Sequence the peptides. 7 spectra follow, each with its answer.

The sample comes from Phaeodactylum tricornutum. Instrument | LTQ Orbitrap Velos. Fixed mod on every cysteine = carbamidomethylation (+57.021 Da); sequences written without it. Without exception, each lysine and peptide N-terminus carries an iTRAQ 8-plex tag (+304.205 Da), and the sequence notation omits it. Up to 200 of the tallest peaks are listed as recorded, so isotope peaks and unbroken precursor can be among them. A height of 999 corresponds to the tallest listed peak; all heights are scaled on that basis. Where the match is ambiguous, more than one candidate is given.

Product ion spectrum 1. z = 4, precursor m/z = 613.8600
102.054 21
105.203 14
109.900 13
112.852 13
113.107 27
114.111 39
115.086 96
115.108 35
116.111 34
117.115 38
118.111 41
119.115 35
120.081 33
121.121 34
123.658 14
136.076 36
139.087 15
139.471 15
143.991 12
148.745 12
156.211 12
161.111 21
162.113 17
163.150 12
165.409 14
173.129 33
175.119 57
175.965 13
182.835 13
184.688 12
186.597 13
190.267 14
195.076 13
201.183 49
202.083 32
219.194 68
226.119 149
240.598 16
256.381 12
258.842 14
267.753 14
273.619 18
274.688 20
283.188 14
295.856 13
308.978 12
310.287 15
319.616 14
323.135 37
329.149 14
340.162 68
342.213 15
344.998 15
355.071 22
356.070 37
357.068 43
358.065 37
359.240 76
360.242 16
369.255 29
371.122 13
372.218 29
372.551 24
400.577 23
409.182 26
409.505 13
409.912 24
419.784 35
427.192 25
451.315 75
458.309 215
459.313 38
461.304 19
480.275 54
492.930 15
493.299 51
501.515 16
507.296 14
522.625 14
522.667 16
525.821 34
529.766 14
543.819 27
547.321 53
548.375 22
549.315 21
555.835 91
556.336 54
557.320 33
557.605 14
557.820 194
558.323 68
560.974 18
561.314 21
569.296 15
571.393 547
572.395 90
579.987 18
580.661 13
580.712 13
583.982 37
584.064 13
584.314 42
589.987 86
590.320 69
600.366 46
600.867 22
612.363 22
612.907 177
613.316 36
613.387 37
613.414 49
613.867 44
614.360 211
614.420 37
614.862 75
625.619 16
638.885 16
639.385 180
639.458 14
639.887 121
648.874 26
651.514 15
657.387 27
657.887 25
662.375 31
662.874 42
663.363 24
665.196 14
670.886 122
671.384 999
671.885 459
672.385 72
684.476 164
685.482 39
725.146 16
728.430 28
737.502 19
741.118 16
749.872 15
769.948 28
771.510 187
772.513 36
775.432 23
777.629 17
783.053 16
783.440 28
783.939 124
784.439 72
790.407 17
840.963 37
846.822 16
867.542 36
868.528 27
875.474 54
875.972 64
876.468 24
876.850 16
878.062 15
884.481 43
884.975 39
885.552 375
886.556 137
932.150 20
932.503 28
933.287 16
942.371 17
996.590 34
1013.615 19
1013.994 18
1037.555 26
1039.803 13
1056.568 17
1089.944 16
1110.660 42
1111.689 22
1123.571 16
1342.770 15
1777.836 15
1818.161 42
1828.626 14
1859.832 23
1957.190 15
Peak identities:
y1 +R 175.12
y3 +AL 359.24
y4 +V 458.31
y5 +I 571.39
y6 +I 684.48
y7 +S 771.51
y8 +N 885.55
y9 +Q 1013.62
y10 +P 1110.66
y10^2 555.84
b2^2 +KT 419.78
b3^2 +M[Oxidation] 493.30
b4^2 +E 557.82
b6^2 +IN 671.38
b8^2 +PQ 783.94
b9^2 +N 840.96
b10^2 +S 884.48
y3-17 342.21
y8-18 867.54
y8-17 868.53
y9-17 996.59
y10-17^2 547.32
b4-17^2 549.32
b6-18^2 662.38
b6-17^2 662.87
b8-17^2 775.43
b10-18^2 875.47
b10-17^2 875.97
b11-17^2 932.50
internal NS 202.08
internal PQ 226.12
internal NPQ 340.16
internal PQNS 427.19
immonium E 102.05
reporter 113.11
reporter 114.11
reporter 115.11
reporter 116.11
reporter 117.12
reporter 118.11
reporter 119.12
reporter 121.12
y3+i 360.24
y4+i 459.31
y10^2+i 556.34
b4^2+i 558.32
y5+i 572.40
b6^2+i 671.89
b6^2+2i 672.39
y6+i 685.48
y7+i 772.51
b8^2+i 784.44
b10-17^2+i 876.47
b10^2+i 884.98
y8+i 886.56
Matches: {"KTM[Oxidation]EINPQNSIIVALR via the M+1 peak": 0.99}
PTMs: oxidation on M3; Cleavages seen: 12 of 15

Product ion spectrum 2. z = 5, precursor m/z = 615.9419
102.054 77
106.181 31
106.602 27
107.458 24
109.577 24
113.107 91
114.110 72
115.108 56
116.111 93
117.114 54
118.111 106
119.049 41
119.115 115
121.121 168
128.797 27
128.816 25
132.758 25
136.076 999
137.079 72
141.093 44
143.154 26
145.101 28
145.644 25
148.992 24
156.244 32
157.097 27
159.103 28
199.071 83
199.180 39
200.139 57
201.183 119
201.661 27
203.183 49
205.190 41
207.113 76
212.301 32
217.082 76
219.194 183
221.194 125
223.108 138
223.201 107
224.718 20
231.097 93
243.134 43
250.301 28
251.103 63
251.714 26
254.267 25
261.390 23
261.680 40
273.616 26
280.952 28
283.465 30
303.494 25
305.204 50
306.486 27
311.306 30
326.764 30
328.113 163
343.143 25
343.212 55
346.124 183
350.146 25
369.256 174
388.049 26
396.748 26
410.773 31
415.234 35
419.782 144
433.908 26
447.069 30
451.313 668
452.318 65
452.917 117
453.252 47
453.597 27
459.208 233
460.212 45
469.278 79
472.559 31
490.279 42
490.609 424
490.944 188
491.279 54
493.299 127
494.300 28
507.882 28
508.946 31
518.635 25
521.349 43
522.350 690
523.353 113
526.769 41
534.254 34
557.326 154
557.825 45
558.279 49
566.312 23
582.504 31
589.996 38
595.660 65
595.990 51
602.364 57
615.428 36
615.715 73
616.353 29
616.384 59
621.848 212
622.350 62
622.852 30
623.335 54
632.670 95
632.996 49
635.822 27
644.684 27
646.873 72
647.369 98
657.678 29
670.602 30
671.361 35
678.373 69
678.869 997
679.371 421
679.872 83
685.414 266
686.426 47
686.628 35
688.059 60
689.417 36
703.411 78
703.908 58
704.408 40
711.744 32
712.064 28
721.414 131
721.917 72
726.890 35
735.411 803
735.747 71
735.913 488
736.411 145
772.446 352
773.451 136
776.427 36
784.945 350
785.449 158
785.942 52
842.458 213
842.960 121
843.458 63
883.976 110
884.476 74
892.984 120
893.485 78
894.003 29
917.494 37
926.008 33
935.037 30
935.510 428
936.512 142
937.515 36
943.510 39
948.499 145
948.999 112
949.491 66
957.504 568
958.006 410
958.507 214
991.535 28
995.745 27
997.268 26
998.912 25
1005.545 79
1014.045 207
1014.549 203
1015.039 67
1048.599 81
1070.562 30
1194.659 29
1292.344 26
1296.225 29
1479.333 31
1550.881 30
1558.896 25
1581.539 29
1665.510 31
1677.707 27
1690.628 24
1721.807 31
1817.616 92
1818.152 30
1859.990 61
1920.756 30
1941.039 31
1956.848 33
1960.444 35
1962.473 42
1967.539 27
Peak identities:
y1 +K 451.31
y2 +A 522.35
y2^2 261.68
y3 +Y 685.41
y3^2 343.21
y4 +S 772.45
y5 +Y 935.51
y6 +I 1048.60
b1^2 +K 369.26
b2^2 +T 419.78
b3^2 +M[Oxidation] 493.30
b4^2 +Q 557.33
b5^2 +E 621.85
b6^2 +N 678.87
b7^2 +L 735.41
b8^2 +V 784.95
b9^2 +D 842.46
b10^2 +T 892.98
b11^2 +E 957.50
b12^2 +L 1014.05
y5-18 917.49
b2-18^2 410.77
b8-18 1550.88
b8-17^2 776.43
b10-18^2 883.98
b11-18^2 948.50
internal DT-18 199.07
internal DT 217.08
internal YS-28 223.11
internal TE 231.10
internal EL 243.13
internal YS 251.10
internal DTE-18 328.11
internal DTE 346.12
internal DTEL 459.21
immonium E 102.05
immonium Y 136.08
reporter 113.11
reporter 114.11
reporter 115.11
reporter 116.11
reporter 117.11
reporter 118.11
reporter 119.12
reporter 121.12
immonium Y+i 137.08
y1+i 452.32
internal DTEL+i 460.21
y2+i 523.35
b4^2+i 557.83
b5^2+i 622.35
b5^2+2i 622.85
b6^2+i 679.37
b6^2+2i 679.87
y3+i 686.43
b7^2+i 735.91
b7^2+2i 736.41
y4+i 773.45
b8^2+i 785.45
b8^2+2i 785.94
b9^2+i 842.96
b9^2+2i 843.46
b10-18^2+i 884.48
b10^2+i 893.49
y5+i 936.51
y5+2i 937.52
b11-18^2+i 949.00
b11-18^2+2i 949.49
b11^2+i 958.01
b11^2+2i 958.51
b12^2+i 1014.55
b12^2+2i 1015.04
Matches: {"KTM[Oxidation]QENLVDTELIYSYAK via the M+1 peak": 0.99}
PTMs: oxidation on M3; Cleavages seen: 17 of 17

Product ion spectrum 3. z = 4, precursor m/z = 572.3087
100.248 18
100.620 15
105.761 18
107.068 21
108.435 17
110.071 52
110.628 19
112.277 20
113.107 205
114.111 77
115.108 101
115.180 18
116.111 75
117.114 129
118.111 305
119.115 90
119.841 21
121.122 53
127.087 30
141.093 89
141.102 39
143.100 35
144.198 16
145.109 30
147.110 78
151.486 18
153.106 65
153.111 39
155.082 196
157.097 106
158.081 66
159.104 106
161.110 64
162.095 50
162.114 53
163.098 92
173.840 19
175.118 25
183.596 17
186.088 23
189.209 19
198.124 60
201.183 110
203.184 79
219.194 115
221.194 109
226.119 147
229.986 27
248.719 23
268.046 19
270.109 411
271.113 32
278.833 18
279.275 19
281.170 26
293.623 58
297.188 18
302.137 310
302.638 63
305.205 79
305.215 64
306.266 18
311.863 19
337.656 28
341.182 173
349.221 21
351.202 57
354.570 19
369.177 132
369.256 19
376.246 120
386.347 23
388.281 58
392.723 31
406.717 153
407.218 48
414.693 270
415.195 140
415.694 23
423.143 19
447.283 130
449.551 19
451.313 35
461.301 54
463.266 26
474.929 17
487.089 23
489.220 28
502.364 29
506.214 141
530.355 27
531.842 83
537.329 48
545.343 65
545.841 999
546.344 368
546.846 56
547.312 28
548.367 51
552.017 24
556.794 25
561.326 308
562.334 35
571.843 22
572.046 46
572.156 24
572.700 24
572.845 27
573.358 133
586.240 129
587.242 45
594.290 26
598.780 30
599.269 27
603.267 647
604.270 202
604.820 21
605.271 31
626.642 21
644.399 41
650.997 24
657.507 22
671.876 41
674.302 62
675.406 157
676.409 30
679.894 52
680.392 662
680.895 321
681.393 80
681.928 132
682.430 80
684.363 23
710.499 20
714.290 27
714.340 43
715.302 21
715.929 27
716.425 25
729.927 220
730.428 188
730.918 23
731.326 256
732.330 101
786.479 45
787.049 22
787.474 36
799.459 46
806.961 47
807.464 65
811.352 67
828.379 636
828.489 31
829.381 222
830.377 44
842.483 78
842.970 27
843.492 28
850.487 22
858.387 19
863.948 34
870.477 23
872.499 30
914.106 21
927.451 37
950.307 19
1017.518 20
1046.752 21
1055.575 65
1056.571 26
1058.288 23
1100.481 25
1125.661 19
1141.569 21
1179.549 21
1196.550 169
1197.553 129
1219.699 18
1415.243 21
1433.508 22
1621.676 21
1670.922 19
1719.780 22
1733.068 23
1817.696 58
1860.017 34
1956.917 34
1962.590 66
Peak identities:
y4 506.21
y5 +P 603.27
y5^2 302.14
y6 +A 674.30
y6^2 337.66
y7 +G 731.33
y8 +P 828.38
y8^2 414.69
y9 +V 927.45
y12 +PGD 1196.55
y12^2 598.78
b1 +A 376.25
b2 +A 447.28
b3 +N 561.33
b5^2 +PK 545.84
b8^2 +PGD 680.39
b9^2 +V 729.93
b11^2 +PG 806.96
b12^2 +A 842.48
y5-17 586.24
y5-17^2 293.62
y7-17 714.29
y8-17 811.35
b5-17^2 537.33
b8-17^2 671.88
internal PG-28 127.09
internal PG 155.08
internal AN 186.09
internal PGA 226.12
internal PGD 270.11
internal PGDV 369.18
internal PK-28 502.36
internal PK 530.36
internal NPK 644.40
internal PKPGD 799.46
tag ion 305.22
reporter 113.11
reporter 114.11
reporter 115.11
reporter 116.11
reporter 117.11
reporter 118.11
reporter 119.12
reporter 121.12
internal PGD+i 271.11
y5^2+i 302.64
y8^2+i 415.20
y8^2+2i 415.69
b5^2+i 546.34
b5^2+2i 546.85
b3+i 562.33
y5-17+i 587.24
y5+i 604.27
y5+2i 605.27
b8^2+i 680.90
b8^2+2i 681.39
y7-17+i 715.30
b9^2+i 730.43
b9^2+2i 730.92
y7+i 732.33
b11^2+i 807.46
y8+i 829.38
y8+2i 830.38
y12+i 1197.55
Matches: {"AANPKPGDVPGAPGCRN": 0.99}
PTMs: only the fixed ones; Error: -4.5 ppm; Cleavages seen: 10 of 16

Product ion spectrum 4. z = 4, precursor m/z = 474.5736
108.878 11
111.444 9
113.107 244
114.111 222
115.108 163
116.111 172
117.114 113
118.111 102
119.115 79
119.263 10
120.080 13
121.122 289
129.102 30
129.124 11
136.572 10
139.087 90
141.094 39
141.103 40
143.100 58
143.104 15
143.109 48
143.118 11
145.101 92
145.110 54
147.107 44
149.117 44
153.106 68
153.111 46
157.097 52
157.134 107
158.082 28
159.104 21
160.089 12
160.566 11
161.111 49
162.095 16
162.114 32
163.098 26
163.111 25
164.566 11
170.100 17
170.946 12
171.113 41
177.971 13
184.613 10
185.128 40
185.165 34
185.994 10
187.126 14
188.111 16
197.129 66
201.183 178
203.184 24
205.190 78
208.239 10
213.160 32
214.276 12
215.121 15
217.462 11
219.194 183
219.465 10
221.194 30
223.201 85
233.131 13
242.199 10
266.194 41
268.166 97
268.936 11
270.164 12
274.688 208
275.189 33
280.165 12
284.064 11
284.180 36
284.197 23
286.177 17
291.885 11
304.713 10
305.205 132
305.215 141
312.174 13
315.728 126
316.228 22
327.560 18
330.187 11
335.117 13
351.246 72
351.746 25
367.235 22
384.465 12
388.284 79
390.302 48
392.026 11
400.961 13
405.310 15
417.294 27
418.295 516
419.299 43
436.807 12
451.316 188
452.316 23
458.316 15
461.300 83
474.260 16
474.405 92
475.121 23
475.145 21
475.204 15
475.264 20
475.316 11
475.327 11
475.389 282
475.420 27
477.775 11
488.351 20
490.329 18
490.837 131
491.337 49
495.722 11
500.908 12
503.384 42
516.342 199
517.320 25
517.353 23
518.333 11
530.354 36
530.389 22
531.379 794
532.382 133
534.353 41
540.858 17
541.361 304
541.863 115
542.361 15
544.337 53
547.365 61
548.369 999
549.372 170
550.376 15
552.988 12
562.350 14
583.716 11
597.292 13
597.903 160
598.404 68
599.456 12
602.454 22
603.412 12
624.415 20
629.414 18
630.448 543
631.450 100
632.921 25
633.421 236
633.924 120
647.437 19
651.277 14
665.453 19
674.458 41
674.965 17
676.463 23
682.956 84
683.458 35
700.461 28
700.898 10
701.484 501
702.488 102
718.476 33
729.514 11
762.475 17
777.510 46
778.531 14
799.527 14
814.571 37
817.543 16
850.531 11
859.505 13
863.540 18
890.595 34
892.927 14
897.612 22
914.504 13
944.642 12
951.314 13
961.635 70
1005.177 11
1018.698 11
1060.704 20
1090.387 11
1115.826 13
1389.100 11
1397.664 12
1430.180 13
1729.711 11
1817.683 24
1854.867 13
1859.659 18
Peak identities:
y1 +K 451.32
y2 +P 548.37
y2^2 274.69
y3^2 +K 490.84
y3^3 327.56
y4^2 +T 541.36
y5^2 +I 597.90
y6^2 +A 633.42
y7^2 +V 682.96
b1 +I 418.30
b2 +L 531.38
b3 +V 630.45
b4 +A 701.48
b5 +I 814.57
b7^2 +TK 674.46
y2-18 530.35
y6-18^2 624.42
b6-18 897.61
b7-18^2 665.45
a1 390.30
a2 503.38
a3 602.45
internal VA-28 143.12
internal AI-28 157.13
internal VA 171.11
internal AI 185.13
internal LV-28 185.17
internal LV 213.16
internal AIT-18 268.17
internal LVA 284.20
internal AIT 286.18
internal TK-18 516.34
internal TK 534.35
internal ITK 647.44
internal AITK 718.48
tag ion 305.22
reporter 113.11
reporter 114.11
reporter 115.11
reporter 116.11
reporter 117.11
reporter 118.11
reporter 119.12
reporter 121.12
y2^2+i 275.19
b1+i 419.30
y1+i 452.32
y3^2+i 491.34
internal TK-18+i 517.35
b2+i 532.38
y4^2+i 541.86
y4^2+2i 542.36
y2+i 549.37
y2+2i 550.38
y5^2+i 598.40
b3+i 631.45
y6^2+i 633.92
b7^2+i 674.97
y7^2+i 683.46
b4+i 702.49
Matches: {"ILVAITKPK": 0.99}
PTMs: only the fixed ones; Error: -5.0 ppm; Cleavages seen: 8 of 8

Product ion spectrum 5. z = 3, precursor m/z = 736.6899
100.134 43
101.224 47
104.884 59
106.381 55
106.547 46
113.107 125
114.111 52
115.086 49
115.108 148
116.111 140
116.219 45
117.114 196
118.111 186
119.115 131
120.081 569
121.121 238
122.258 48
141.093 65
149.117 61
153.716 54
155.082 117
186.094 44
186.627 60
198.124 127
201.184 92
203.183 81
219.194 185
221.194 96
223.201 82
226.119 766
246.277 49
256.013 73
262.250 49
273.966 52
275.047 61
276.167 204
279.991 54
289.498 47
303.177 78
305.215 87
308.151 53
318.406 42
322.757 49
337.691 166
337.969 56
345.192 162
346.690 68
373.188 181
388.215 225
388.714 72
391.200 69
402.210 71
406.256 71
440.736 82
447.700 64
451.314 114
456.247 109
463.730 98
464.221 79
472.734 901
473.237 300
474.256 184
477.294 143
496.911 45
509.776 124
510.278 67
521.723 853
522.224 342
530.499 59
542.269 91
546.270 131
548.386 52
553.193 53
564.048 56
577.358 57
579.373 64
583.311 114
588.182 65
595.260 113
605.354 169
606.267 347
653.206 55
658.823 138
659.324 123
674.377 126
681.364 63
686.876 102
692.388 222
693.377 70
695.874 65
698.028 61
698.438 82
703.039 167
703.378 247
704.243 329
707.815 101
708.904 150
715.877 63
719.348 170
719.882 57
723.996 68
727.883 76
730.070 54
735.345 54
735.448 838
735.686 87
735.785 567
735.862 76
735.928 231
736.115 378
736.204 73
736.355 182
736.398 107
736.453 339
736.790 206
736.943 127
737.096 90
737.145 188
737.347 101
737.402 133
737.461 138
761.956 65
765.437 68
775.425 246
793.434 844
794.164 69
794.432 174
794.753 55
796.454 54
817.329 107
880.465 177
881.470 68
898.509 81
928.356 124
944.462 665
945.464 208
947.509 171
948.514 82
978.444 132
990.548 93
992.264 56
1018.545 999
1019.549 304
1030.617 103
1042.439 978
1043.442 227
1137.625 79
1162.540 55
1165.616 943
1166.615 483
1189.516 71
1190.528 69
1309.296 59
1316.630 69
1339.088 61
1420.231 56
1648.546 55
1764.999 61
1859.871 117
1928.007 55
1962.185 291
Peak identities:
y2 +TR 276.17
y6 704.24
y7 +I 817.33
y9 +PQ 1042.44
y9^2 521.72
y10 +F 1189.52
y10^2 595.26
y13^2 +PGA 707.82
b1 +T 406.26
b2 +A 477.29
b3 +Q 605.35
b4 +S 692.39
b5 +T 793.43
b7 +PG 947.51
b8 +A 1018.55
b9 +F 1165.62
y3-98 345.19
y4-98 402.21
y6-98 606.27
y7-98 719.35
y8-17 928.36
y9-98 944.46
y9-64 978.44
y9-98^2 472.73
y10-98^2 546.27
y13-98 1316.63
y13-98^2 658.82
b4-18 674.38
b5-18 775.43
a3 577.36
a5 765.44
a8 990.55
a9 1137.63
p^3 736.36
internal PG 155.08
internal PQ-28 198.12
internal PQ 226.12
internal FPQ 373.19
tag ion 305.22
reporter 113.11
reporter 114.11
reporter 115.11
reporter 116.11
reporter 117.11
reporter 118.11
reporter 119.12
reporter 121.12
y9-98^2+i 473.24
y9^2+i 522.22
y13-98^2+i 659.32
b5+i 794.43
y9-98+i 945.46
b7+i 948.51
b8+i 1019.55
y9+i 1043.44
b9+i 1166.62
y10+i 1190.53
Matches: {"TAQSTPGAFPQIGM[Oxidation]GS[Phospho]TR via the M+1 peak": 0.95}
PTMs: oxidation on M14 and phosphorylation on S16; Cleavages seen: 11 of 17

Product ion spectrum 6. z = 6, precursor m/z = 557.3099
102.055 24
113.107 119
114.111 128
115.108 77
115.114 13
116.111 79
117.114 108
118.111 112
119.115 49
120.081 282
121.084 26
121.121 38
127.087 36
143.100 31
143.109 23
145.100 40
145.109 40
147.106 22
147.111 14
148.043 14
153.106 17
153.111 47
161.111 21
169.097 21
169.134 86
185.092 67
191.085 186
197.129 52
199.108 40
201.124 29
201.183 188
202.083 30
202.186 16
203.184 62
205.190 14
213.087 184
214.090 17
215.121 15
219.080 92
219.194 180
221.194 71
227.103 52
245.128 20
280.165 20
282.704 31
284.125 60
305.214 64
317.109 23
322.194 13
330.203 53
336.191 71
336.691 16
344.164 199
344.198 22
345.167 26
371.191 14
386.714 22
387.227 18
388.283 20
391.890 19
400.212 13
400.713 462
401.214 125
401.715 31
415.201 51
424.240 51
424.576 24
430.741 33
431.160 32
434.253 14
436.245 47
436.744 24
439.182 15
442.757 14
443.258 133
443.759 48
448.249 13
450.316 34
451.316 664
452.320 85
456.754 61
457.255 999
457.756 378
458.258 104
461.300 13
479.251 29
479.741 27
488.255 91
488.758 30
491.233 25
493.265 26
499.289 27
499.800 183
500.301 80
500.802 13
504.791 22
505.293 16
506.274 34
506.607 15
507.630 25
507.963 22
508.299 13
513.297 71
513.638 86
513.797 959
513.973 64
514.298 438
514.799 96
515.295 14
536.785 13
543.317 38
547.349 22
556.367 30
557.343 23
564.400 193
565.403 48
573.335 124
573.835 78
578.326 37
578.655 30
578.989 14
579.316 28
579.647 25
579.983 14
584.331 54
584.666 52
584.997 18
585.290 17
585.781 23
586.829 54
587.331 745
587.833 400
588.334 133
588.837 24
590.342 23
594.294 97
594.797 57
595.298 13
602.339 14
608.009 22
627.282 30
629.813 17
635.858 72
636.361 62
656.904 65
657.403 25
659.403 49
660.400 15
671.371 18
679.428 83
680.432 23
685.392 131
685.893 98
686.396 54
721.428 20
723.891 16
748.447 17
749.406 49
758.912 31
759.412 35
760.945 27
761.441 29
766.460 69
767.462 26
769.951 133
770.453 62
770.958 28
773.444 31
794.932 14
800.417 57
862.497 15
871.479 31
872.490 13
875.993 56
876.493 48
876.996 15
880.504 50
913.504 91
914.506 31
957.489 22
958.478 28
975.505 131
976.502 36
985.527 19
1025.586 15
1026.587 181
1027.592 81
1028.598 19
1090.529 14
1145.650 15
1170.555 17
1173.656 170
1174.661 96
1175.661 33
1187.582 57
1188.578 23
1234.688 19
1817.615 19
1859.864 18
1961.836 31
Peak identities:
y1 +K 451.32
y2 +I 564.40
y2^2 282.70
y3 +D 679.43
y4 +S 766.46
y5 +N 880.50
y6^2 +K 656.90
y7^2 +E 721.43
y8^2 +P 769.95
y8^3 513.64
y10^2 +PD 875.99
y10^3 584.33
y11^3 +A 608.01
b2 +TH 543.32
b3 +Q 671.37
b3^2 336.19
b4 +E 800.42
b4^2 400.71
b5 +L 913.50
b5^2 457.26
b6 +I 1026.59
b6^2 513.80
b7 +F 1173.66
b7^2 587.33
b8^2 +P 635.86
b9^2 +V 685.39
b10^2 +M[Oxidation] 758.91
y4-18 748.45
y5-18 862.50
y8-18^2 760.95
y8-17^2 761.44
b5-18^2 448.25
b6-18^2 504.79
b7-18^2 578.33
a7 1145.65
internal AP 169.10
internal PV-28 169.13
internal PD-28 185.09
internal M[Oxidation]A-28 191.09
internal PV 197.13
internal PE-28 199.11
internal NS 202.08
internal PD 213.09
internal M[Oxidation]A 219.08
internal PE 227.10
internal FP 245.13
internal APD 284.13
internal NSD 317.11
internal PVM[Oxidation] 344.16
internal FPV 344.20
internal QEL 371.19
internal PVM[Oxidation]A 415.20
internal M[Oxidation]APD 431.16
internal PDPE 439.18
internal FPVM[Oxidation] 491.23
internal KN 547.35
internal PVM[Oxidation]APD 627.28
internal PEK 659.40
internal KNSD 749.41
internal PEKN 773.44
internal PDPEK 871.48
internal PEKNSD 975.51
internal PDPEKN 985.53
immonium E 102.06
tag ion 305.21
reporter 113.11
reporter 114.11
reporter 115.11
reporter 115.11
reporter 116.11
reporter 117.11
reporter 118.11
reporter 119.12
reporter 121.12
internal PD+i 214.09
b3^2+i 336.69
internal PVM[Oxidation]+i 345.17
b4^2+i 401.21
b4^2+2i 401.72
y1+i 452.32
b5^2+i 457.76
b5^2+2i 458.26
b6-18^2+i 505.29
y8^3+i 513.97
b6^2+i 514.30
b6^2+2i 514.80
b6^2+3i 515.30
y2+i 565.40
y10^3+i 584.67
y10^3+2i 585.00
b7^2+i 587.83
b7^2+2i 588.33
b7^2+3i 588.84
b8^2+i 636.36
y6^2+i 657.40
internal PEK+i 660.40
y3+i 680.43
b9^2+i 685.89
b9^2+2i 686.40
b10^2+i 759.41
y4+i 767.46
y8^2+i 770.45
y8^2+2i 770.96
internal PDPEK+i 872.49
y10^2+i 876.49
y10^2+2i 877.00
b5+i 914.51
internal PEKNSD+i 976.50
b6+i 1027.59
b6+2i 1028.60
b7+i 1174.66
b7+2i 1175.66
Matches: {"THQELIFPVM[Oxidation]APDPEKNSDIK via the M+1 peak": 0.99}
PTMs: oxidation on M10; Cleavages seen: 18 of 20

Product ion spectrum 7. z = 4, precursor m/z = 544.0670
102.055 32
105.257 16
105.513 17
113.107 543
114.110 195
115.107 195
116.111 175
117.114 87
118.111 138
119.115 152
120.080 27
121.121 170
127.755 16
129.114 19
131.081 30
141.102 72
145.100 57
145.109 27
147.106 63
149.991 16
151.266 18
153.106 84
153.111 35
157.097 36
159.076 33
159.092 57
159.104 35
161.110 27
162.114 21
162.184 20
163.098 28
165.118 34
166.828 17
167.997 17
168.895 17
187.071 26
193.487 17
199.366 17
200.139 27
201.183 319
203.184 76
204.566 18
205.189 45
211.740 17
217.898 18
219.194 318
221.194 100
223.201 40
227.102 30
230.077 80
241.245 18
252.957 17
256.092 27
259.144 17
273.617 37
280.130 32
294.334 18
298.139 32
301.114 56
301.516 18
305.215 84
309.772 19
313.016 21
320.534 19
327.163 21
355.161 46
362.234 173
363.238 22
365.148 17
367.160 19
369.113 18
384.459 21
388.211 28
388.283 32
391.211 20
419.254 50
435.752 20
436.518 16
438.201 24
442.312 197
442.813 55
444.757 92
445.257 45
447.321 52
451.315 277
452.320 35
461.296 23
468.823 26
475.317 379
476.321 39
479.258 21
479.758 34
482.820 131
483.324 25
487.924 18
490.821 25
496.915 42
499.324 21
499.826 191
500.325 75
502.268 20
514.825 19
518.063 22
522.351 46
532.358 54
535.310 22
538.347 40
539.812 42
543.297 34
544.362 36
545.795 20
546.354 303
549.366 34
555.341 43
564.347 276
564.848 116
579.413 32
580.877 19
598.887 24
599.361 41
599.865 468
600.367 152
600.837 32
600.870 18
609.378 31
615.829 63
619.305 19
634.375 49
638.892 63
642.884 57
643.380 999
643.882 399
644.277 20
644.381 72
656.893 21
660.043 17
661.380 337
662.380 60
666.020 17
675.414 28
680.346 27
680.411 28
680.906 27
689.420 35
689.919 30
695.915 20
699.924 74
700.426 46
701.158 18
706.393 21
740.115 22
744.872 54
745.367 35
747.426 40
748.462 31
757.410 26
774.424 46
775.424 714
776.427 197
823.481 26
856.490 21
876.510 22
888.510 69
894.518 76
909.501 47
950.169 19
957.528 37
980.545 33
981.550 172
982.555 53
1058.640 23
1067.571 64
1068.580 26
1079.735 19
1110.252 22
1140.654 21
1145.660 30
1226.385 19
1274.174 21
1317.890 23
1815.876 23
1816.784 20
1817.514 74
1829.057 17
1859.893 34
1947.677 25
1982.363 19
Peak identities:
y1 +K 451.32
y2^2 +K 442.31
y3^2 +D 499.83
y4^2 +E 564.35
y5^2 +A 599.87
y6^2 +S 643.38
y7^2 +L 699.92
b1 +G 362.23
b2 +L 475.32
b3 +A 546.35
b4 +D 661.38
b5 +N 775.42
b6 +L 888.51
y3-18^2 490.82
y4-18^2 555.34
y6-18^2 634.38
b5-18 757.41
b7-18 957.53
a2 447.32
a5 747.43
p-17^4 539.81
internal SA-28 131.08
internal SA 159.08
internal AD 187.07
internal DN 230.08
internal ADN 301.11
immonium E 102.06
tag ion 305.22
reporter 113.11
reporter 114.11
reporter 115.11
reporter 116.11
reporter 117.11
reporter 118.11
reporter 119.12
reporter 121.12
b1+i 363.24
y2^2+i 442.81
y1+i 452.32
b2+i 476.32
y3^2+i 500.33
y4^2+i 564.85
y5^2+i 600.37
y5^2+2i 600.87
y6^2+i 643.88
y6^2+2i 644.38
b4+i 662.38
y7^2+i 700.43
b5+i 776.43
Matches: {"GLADNLSAEDKK": 0.99}
PTMs: only the fixed ones; Error: -5.9 ppm; Cleavages seen: 11 of 11